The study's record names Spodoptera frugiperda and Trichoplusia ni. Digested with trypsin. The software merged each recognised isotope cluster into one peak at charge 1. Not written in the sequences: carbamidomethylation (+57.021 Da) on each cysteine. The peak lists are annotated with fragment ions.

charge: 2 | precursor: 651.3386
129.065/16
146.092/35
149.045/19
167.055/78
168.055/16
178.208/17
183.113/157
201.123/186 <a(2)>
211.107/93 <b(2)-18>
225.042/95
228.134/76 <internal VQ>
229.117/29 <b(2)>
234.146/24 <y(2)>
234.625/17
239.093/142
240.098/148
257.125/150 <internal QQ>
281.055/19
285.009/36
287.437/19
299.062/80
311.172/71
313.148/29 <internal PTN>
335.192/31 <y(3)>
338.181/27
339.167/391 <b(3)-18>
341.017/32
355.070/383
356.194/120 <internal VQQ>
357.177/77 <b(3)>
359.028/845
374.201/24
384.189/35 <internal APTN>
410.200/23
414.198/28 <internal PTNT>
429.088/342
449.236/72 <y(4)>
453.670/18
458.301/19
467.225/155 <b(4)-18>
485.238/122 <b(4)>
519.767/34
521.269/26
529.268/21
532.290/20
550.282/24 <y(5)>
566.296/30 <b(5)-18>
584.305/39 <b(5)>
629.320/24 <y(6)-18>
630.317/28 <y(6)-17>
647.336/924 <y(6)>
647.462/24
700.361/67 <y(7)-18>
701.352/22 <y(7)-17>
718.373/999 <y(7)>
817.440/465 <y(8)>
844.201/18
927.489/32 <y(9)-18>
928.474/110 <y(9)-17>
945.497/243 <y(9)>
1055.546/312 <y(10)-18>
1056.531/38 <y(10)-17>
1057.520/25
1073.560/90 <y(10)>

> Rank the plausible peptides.
EVQQVAPTNTSK (confident, 99%)